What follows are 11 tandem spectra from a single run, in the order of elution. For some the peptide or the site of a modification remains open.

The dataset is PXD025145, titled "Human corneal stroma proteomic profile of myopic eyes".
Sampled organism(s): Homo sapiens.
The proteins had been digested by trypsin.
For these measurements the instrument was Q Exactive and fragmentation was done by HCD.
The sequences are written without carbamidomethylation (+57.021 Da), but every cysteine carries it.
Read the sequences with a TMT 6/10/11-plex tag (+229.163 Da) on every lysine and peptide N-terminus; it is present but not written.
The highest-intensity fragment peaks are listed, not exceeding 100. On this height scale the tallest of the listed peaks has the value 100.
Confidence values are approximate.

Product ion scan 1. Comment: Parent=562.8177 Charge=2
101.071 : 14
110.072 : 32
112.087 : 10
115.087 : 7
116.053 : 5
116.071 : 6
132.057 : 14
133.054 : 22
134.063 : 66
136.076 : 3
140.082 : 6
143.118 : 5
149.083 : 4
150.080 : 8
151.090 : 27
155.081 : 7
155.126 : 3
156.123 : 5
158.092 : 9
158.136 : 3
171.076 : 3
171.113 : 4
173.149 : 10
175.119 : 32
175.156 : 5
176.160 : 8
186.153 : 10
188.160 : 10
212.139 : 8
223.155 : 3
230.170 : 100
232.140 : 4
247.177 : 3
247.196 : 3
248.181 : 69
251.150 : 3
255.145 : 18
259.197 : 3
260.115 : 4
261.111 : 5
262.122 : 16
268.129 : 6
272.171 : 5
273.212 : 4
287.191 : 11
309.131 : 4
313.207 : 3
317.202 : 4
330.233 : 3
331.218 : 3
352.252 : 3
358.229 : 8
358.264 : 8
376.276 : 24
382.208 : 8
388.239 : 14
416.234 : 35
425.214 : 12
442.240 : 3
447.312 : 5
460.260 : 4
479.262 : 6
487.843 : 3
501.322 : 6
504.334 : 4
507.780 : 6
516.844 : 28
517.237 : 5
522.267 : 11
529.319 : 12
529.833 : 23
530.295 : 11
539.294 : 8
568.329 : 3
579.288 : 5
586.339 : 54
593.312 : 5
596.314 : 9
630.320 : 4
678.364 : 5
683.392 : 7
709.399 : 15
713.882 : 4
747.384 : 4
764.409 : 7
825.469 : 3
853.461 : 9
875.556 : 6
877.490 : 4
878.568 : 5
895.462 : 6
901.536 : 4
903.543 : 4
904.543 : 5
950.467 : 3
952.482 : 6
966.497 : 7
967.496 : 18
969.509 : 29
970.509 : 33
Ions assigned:
imm(R-NH3)	112.087
y1-NH3	158.092
y1	175.119
intact tag	230.170
y2-NH3	255.145
a1	259.197
internal-GPP[+15.9949]	268.129
y2	272.171
b1	287.191
a2	388.239
b2	416.234
y4-NH3	425.214
y4	442.240
a3	501.322
y5-NH3	522.267
b3	529.319
y5	539.294
b4-H2O	568.329
y6-NH3	579.288
b4	586.339
y6	596.314
b5	683.392
y7	709.399
a7	825.469
b7	853.461
Possible peptides:
1. GEIGPP[+15.9949]GPR 0.75
2. anything else 0.25

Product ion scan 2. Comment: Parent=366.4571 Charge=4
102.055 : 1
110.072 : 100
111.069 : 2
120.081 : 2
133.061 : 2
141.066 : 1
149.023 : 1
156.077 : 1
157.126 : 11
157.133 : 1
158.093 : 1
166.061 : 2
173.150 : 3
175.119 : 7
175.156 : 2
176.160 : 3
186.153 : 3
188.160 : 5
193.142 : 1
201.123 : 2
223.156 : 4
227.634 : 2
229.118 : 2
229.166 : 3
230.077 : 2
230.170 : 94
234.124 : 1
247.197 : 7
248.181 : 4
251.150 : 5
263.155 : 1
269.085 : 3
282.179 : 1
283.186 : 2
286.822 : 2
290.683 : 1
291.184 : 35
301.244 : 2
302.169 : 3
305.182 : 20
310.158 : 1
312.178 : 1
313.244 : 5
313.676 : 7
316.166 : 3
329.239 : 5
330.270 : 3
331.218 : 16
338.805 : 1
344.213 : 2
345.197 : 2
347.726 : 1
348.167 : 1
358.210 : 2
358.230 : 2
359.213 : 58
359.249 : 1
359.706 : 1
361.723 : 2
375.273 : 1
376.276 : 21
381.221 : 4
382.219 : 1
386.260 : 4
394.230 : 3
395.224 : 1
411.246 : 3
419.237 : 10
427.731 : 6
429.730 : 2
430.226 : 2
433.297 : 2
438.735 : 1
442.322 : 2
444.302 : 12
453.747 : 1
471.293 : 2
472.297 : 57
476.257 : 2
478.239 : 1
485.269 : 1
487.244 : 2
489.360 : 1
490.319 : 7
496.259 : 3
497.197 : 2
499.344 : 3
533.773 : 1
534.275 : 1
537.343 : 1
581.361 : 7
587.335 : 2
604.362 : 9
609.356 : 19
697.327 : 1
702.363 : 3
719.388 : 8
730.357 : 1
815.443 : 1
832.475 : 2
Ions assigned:
imm(E)	102.055
imm(H)	110.072
internal-LH-CO	223.156
intact tag	230.170
internal-LH	251.150
b3²⁺	305.182
a1	331.218
b1	359.213
y1-NH3	359.249
b4²⁺	361.723
y1	376.276
y5²⁺	427.731
b5²⁺	430.226
a2	444.302
b2	472.297
b6-H2O²⁺	478.239
y2	490.319
y6²⁺	496.259
a3	581.361
y3-NH3	587.335
y3	604.362
b3	609.356
Possible peptides:
1. ELHLDNNK and a sodium ion in place of a proton (+21.982 Da), position not fixed by the fragments 0.90

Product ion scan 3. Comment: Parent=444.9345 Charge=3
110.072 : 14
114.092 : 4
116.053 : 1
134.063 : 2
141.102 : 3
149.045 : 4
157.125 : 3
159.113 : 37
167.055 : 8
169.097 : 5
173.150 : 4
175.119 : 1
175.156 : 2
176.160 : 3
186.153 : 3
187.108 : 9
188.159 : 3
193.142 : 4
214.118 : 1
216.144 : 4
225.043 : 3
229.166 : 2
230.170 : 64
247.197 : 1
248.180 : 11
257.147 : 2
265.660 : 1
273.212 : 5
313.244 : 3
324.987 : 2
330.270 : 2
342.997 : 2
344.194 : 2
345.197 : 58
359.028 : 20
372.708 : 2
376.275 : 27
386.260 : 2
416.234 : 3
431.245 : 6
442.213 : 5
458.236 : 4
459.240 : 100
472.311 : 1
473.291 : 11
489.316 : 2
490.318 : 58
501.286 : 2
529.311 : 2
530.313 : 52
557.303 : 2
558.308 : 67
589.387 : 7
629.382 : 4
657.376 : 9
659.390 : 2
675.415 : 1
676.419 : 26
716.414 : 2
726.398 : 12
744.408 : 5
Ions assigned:
internal-VS-CO	159.113
internal-VS-H2O	169.097
internal-VS	187.108
internal-NV	214.118
intact tag	230.170
b1	345.197
y1	376.275
a2	431.245
b2-NH3	442.213
b2	459.240
y2-H2O	472.311
y2-NH3	473.291
y2	490.318
a3	530.313
b3	558.308
y3	589.387
a4	629.382
b4	657.376
y4-NH3	659.390
y4	676.419
a5	716.414
b5-H2O	726.398
b5	744.408
Possible peptides:
1. N[+0.9840]NVVSVNK 0.98
Mods: deamidation on N1; Precursor mass error: +0.2 ppm; Matched intensity: 80%; Bonds covered: 7 of 7; Taxon: Homo sapiens

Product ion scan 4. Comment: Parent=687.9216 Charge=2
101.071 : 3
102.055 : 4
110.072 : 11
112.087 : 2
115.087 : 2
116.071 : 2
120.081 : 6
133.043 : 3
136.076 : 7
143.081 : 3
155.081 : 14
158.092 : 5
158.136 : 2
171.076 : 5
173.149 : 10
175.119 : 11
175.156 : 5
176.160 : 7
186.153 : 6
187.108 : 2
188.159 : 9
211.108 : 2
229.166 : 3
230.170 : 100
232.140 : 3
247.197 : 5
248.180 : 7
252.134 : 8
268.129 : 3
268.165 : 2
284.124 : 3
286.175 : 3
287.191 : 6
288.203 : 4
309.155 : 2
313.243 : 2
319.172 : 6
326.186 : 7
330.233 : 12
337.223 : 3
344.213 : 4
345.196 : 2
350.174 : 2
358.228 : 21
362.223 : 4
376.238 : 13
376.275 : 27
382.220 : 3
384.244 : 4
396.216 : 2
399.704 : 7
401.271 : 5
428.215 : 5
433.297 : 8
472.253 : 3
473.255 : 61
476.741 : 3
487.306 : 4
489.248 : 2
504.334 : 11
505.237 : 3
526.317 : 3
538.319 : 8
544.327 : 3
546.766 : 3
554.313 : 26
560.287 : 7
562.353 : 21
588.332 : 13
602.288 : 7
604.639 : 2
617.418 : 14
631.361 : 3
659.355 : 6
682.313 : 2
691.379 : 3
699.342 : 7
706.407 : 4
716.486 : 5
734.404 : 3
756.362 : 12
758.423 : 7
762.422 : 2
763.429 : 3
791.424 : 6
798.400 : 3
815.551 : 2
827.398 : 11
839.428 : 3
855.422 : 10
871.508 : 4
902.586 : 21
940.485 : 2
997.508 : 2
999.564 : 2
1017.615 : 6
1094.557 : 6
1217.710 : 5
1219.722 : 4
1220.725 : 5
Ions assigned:
imm(Q)	101.071
intact tag	230.170
internal-SVV-H2O	268.165
internal-SVV	286.175
a1	330.233
b1	358.228
y1	376.275
b2	473.255
y2-NH3	487.306
y2	504.334
b3	560.287
y3	617.418
a4	631.361
b4	659.355
y4	716.486
b5	758.423
y5	815.551
b6	871.508
y6	902.586
b7	999.564
y7	1017.615
Possible peptides:
1. QN[+0.9840]SVVLQK 0.99
Mods: deamidation on N2; Precursor mass error: +0.2 ppm; Matched intensity: 43%; Bonds covered: 7 of 7; Taxon: Homo sapiens

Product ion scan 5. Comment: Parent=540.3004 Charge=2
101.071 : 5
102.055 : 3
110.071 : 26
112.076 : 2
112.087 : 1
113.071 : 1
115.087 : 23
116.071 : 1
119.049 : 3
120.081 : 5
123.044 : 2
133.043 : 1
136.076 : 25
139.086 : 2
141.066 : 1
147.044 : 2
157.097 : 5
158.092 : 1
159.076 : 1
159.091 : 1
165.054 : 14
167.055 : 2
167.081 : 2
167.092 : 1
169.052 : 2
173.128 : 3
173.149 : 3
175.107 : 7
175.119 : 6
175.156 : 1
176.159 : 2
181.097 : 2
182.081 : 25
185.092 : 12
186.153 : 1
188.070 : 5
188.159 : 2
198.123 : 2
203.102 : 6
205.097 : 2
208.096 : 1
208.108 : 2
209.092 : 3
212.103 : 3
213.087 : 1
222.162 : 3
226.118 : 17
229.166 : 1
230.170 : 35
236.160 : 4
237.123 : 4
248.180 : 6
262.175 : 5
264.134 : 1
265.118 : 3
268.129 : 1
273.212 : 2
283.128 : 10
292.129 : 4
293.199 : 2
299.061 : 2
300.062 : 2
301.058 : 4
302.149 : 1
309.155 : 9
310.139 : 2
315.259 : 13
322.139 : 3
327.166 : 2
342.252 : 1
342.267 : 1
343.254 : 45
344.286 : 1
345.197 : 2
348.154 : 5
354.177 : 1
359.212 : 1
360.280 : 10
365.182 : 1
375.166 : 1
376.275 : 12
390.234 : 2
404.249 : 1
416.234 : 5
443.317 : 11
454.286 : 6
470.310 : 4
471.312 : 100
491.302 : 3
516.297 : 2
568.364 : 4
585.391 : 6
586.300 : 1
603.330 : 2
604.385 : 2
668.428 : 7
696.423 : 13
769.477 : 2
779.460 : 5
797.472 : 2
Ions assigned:
imm(Q)	101.071
imm(Y)	136.076
internal-TT-CO	175.107
y1	182.081
internal-TT-H2O	185.092
internal-QP-CO	198.123
internal-TT	203.102
internal-QP	226.118
intact tag	230.170
y2-H2O	265.118
y2	283.128
internal-PQT-H2O	309.155
a1	315.259
internal-PQT	327.166
b1	343.254
internal-QPQ	354.177
a2	443.317
b2-NH3	454.286
b2	471.312
b3	568.364
a4	668.428
b4	696.423
a5	769.477
b5-H2O	779.460
b5	797.472
Possible peptides:
1. LQPQTTY 0.98
Mods: only the fixed ones; Precursor mass error: +0.1 ppm; Matched intensity: 59%; Bonds covered: 6 of 6; Taxon: Homo sapiens

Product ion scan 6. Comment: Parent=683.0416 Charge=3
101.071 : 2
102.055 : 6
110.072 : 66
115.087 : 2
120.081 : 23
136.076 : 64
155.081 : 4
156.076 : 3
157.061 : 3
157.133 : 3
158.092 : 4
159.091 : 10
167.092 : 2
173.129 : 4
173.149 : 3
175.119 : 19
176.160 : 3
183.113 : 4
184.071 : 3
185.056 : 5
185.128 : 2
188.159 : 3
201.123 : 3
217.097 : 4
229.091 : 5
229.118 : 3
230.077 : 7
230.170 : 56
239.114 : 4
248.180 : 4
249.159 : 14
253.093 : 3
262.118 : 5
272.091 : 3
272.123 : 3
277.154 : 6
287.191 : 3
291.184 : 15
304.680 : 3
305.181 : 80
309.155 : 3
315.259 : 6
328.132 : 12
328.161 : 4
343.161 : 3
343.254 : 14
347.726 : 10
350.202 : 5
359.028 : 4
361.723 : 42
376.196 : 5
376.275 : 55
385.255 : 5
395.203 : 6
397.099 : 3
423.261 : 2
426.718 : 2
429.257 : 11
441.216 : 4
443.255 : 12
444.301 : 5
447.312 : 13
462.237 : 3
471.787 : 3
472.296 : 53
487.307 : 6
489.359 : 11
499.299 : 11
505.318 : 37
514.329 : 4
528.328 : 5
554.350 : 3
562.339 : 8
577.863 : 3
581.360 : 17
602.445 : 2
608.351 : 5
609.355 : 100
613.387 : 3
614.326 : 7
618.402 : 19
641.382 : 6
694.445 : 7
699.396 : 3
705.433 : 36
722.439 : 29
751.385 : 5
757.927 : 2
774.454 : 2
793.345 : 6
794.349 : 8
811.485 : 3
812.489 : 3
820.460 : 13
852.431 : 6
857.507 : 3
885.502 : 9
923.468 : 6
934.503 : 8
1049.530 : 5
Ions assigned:
imm(E)	102.055
imm(H)	110.072
imm(Y)	136.076
internal-SI-CO	173.129
internal-SI-H2O	183.113
internal-SI	201.123
internal-LN[+0.9840]	229.118
internal-N[+0.9840]N	230.077
intact tag	230.170
internal-LY-CO	249.159
internal-LY	277.154
b3²⁺	305.181
a1	315.259
internal-LN[+0.9840]N	343.161
b1	343.254
b4²⁺	361.723
y1	376.275
b5²⁺	443.255
a2	444.301
b2	472.296
y2-H2O	487.307
y2	505.318
a3	581.360
b3	609.355
b8²⁺	614.326
y3	618.402
a4	694.445
y4	705.433
b4	722.439
y5	820.460
a5	857.507
b5	885.502
y6	934.503
y7	1049.530
Possible peptides:
1. LEHLYLN[+0.9840]NN[+0.9840]SIEK 0.90
2. LEHLYLNN[+0.9840]N[+0.9840]SIEK 0.10
Mods: deamidation on N7 and deamidation on N9; Precursor mass error: -0.5 ppm; Matched intensity: 70%; Bonds covered: 12 of 12; Taxon: Homo sapiens

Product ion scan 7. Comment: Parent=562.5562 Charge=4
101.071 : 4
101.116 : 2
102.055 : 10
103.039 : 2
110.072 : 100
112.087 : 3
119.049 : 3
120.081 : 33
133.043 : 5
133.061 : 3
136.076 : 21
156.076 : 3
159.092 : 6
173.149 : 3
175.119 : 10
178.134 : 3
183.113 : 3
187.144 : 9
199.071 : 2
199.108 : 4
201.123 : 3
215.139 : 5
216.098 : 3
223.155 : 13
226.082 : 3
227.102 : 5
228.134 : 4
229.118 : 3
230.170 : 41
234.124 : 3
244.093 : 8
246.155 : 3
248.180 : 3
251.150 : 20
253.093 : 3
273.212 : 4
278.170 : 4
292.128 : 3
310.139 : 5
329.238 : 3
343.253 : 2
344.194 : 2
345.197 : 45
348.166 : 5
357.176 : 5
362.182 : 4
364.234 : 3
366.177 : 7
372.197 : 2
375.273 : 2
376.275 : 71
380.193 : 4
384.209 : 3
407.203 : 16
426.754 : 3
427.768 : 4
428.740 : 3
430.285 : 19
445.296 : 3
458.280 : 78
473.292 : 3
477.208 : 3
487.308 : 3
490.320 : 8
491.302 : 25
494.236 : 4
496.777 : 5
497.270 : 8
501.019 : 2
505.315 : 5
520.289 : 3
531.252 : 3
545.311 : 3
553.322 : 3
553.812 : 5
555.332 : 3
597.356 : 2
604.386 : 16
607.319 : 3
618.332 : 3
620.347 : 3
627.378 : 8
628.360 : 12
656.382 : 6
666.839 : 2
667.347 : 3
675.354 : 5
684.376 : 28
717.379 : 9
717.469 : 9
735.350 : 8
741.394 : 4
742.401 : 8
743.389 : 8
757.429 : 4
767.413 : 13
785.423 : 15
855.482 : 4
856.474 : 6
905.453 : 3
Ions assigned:
imm(E)	102.055
imm(H)	110.072
internal-TL-CO	187.144
internal-PE-CO	199.108
internal-LD-CO	201.123
internal-TL	215.139
internal-NE-CO	216.098
internal-LH-CO	223.155
internal-NE-H2O	226.082
internal-PE	227.102
internal-LN	228.134
internal-LD	229.118
intact tag	230.170
internal-NE	244.093
y2²⁺	246.155
internal-LH	251.150
internal-DH	253.093
b1	345.197
internal-LNE	357.176
internal-ELH-H2O	362.182
internal-LHL	364.234
internal-HLD	366.177
y4²⁺	372.197
y1	376.275
internal-ELH	380.193
y5²⁺	428.740
a2	430.285
b2	458.280
y2-H2O	473.292
y2	491.302
internal-NELH	494.236
y6²⁺	497.270
y7²⁺	553.812
b3	555.332
y8²⁺	618.332
y3	628.360
a4	656.382
y9-NH3²⁺	666.839
y9-NH3²⁺ M+1	667.347
y9²⁺	675.354
b4	684.376
y4	743.389
a5	757.429
b5-H2O	767.413
b5	785.423
y5	856.474
Possible peptides:
1. DLPETLNELHLDHN[+0.9840]K 0.99
Mods: deamidation on N14; Precursor mass error: +0.4 ppm; Matched intensity: 69%; Bonds covered: 14 of 14; Taxon: Homo sapiens

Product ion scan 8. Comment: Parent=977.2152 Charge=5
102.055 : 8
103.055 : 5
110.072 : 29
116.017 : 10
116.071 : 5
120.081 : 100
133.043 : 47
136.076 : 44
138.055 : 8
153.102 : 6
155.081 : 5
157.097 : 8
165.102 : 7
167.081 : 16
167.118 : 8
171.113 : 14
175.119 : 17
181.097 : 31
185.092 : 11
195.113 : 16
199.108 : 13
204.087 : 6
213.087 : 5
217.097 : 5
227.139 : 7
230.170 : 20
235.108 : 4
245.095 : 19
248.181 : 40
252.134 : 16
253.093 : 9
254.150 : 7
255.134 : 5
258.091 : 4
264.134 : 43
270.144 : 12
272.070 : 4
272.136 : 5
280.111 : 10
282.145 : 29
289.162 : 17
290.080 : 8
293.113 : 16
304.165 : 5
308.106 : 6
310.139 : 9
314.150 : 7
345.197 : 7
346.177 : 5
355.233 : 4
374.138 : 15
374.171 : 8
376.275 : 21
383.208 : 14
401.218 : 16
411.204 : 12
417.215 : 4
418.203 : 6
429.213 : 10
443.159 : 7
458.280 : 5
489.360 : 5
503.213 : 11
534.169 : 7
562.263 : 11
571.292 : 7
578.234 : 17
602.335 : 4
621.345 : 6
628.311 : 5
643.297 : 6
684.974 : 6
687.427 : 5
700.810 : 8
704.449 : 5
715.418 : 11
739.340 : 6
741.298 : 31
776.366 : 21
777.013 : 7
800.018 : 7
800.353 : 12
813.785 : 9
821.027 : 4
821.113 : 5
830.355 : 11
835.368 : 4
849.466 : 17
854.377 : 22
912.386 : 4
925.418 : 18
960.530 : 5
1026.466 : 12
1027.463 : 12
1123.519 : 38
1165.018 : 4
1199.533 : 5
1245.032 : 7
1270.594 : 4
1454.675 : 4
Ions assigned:
imm(E)	102.055
imm(H)	110.072
imm(F)	120.081
imm(C(cam))	133.043
imm(Y)	136.076
y1	175.119
intact tag	230.170
internal-PTA-H2O	252.134
internal-PPS-H2O	264.134
internal-PTA	270.144
y2-NH3	272.136
internal-PPS	282.145
y2	289.162
internal-FPT	346.177
internal-WTI-H2O	383.208
internal-WTI	401.218
internal-FPTA	417.215
y3	418.203
internal-PPSF	429.213
b2	458.280
y9²⁺	562.263
y4	578.234
b3	621.345
b9-H2O²⁺	643.297
b10-H2O²⁺	700.810
y5	741.298
y13²⁺	776.366
y6	854.377
b20³⁺	912.386
y7	925.418
y8	1026.466
y8 M+1	1027.463
y9	1123.519
b17-H2O²⁺	1165.018
b18-H2O²⁺	1245.032
y10	1270.594
y12	1454.675
Possible peptides:
1. Q[+0.9840]VYEVHDSDDWTIHDFECPMECFCPPSFPTALYCENR 0.90
Mods: deamidation on Q1; Precursor mass error: -0.7 ppm; Matched intensity: 54%; Bonds covered: 15 of 36; Taxon: Homo sapiens

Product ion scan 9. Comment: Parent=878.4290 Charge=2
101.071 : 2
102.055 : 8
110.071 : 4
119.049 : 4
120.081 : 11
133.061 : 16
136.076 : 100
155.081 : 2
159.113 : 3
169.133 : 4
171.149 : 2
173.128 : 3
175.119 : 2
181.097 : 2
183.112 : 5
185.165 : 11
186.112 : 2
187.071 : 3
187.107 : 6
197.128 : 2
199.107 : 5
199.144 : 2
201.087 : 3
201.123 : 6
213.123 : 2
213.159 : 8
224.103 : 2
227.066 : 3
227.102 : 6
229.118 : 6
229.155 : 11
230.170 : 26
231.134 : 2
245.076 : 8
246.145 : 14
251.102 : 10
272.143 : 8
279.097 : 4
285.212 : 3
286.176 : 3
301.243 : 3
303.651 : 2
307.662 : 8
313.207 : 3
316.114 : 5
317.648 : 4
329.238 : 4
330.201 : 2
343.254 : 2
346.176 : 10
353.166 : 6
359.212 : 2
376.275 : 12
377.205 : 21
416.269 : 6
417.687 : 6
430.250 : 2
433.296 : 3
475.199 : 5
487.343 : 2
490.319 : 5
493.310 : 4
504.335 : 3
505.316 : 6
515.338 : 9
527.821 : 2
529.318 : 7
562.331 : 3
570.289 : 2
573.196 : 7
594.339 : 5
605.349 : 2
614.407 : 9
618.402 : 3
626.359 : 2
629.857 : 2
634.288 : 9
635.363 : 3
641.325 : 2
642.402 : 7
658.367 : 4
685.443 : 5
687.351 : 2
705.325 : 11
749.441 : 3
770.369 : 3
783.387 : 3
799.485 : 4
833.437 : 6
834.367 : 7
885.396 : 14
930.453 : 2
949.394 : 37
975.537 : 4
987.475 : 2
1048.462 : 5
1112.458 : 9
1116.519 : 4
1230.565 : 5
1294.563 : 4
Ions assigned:
imm(E)	102.055
y1	133.061
imm(Y)	136.076
y2-NH3	229.118
intact tag	230.170
y2	246.145
internal-SVV	286.176
internal-AED	316.114
b1	377.205
b3-CH4SO	570.289
internal-PCAED	573.196
b3	634.288
b4-CH4SO	641.325
b4	705.325
b5-CH4SO	770.369
b5	834.367
b6-CH4SO	885.396
b6	949.394
b7-CH4SO	1048.462
b7	1112.458
b9-H2O	1294.563
Possible peptides:
1. M[+15.9949]PCAEDYLSVVLN 0.99
Mods: oxidation on M1; Precursor mass error: +0.7 ppm; Matched intensity: 47%; Bonds covered: 8 of 12; Taxon: Homo sapiens

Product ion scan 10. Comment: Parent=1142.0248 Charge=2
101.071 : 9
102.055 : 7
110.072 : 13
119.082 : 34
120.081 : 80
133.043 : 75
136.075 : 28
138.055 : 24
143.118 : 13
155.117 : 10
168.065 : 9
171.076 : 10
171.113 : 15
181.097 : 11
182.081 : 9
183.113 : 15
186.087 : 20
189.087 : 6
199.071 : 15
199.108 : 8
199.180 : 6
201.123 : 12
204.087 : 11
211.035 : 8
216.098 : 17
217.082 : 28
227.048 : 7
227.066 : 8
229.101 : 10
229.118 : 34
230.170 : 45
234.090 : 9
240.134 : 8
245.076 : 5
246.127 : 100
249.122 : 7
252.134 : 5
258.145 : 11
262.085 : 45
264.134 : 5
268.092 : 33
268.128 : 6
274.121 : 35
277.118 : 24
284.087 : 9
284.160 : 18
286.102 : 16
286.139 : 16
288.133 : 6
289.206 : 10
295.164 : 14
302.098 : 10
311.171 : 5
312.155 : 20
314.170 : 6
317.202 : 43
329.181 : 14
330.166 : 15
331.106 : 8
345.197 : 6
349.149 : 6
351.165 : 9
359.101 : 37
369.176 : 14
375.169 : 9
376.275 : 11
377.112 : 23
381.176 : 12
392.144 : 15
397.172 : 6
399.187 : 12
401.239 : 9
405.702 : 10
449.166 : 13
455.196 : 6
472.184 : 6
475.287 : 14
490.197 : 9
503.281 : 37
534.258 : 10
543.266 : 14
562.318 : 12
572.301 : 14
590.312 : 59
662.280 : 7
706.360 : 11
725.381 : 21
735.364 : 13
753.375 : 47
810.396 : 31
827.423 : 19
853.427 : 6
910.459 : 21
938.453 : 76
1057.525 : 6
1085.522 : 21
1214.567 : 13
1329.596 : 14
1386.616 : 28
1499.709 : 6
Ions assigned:
imm(Q)	101.071
imm(E)	102.055
imm(F)	120.081
imm(C(cam))	133.043
imm(Y)	136.075
y1	182.081
intact tag	230.170
internal-EDG-H2O	284.087
internal-DGI	286.139
a1	289.206
y2	295.164
internal-EDG	302.098
internal-LDT-H2O	312.155
b1	317.202
internal-LDT	330.166
internal-YGQ	349.149
internal-DTC-H2O	359.101
internal-TCL	375.169
internal-DTC	377.112
internal-FED	392.144
internal-FEDG	449.166
y3	455.196
a2	475.287
internal-LDTC	490.197
b2	503.281
a3	562.318
b3-H2O	572.301
b3	590.312
a4	725.381
b4-H2O	735.364
b4	753.375
b5	810.396
a6	910.459
b6	938.453
a7	1057.525
b7	1085.522
b8	1214.567
b9	1329.596
b10	1386.616
b11	1499.709
Possible peptides:
1. SWSYGQFEDGILDTCLY 0.99
Mods: only the fixed ones; Precursor mass error: -2.4 ppm; Matched intensity: 52%; Bonds covered: 14 of 16; Taxon: Homo sapiens

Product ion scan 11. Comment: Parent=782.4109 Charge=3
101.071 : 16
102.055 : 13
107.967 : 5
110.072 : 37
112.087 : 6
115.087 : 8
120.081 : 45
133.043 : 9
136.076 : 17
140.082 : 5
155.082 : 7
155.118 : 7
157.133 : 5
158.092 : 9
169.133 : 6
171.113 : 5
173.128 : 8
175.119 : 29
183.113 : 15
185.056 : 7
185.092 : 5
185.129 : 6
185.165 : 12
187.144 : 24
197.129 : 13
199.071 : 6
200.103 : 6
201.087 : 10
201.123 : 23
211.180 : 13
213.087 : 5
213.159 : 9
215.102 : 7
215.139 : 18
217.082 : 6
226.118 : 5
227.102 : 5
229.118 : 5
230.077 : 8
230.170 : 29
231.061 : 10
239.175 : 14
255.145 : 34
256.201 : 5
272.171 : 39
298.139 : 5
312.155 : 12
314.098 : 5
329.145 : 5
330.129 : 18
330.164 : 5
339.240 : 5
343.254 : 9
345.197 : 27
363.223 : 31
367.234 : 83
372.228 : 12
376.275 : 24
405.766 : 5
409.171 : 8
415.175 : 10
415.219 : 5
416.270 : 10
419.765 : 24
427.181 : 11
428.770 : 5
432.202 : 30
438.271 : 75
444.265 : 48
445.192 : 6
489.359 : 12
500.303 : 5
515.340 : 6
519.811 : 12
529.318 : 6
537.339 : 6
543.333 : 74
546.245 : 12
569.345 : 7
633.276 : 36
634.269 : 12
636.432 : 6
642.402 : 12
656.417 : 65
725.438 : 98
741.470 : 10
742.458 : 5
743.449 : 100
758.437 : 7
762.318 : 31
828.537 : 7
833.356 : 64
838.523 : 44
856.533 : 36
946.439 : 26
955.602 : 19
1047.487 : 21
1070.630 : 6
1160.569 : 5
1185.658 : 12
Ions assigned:
imm(E)	102.055
imm(R-NH3)	112.087
imm(C(cam))	133.043
internal-IA-CO	157.133
y1-NH3	158.092
internal-LS-CO	173.128
y1	175.119
internal-LS-H2O	183.113
internal-IA	185.129
internal-VL-CO	185.165
internal-LT-CO	187.144
internal-LT-H2O	197.129
internal-ES-H2O	199.071
internal-AE	201.087
internal-LS	201.123
internal-VL	213.159
internal-VN[+0.9840]	215.102
internal-LT	215.139
internal-ES	217.082
internal-DL	229.118
intact tag	230.170
internal-N[+0.9840]D	231.061
y2-NH3	255.145
y2	272.171
internal-DLT-H2O	312.155
internal-VN[+0.9840]D	330.129
internal-DLT	330.164
b1	345.197
y3-NH3	415.175
internal-SIVN[+0.9840]	415.219
a2	416.270
y3	432.202
b2	444.265
internal-N[+0.9840]DLT	445.192
a3	515.340
b3	543.333
y4	546.245
y5	633.276
b4	656.417
b5-H2O	725.438
b5	743.449
y6	762.318
a6	828.537
y7	833.356
b6-H2O	838.523
b6	856.533
y8	946.439
b7	955.602
y9	1047.487
b8	1070.630
y10	1160.569
b9	1185.658
Possible peptides:
1. DVVLSIVN[+0.9840]DLTIAESNCPR 0.99
Mods: deamidation on N8; Precursor mass error: -1.6 ppm; Matched intensity: 65%; Bonds covered: 18 of 18; Taxon: Homo sapiens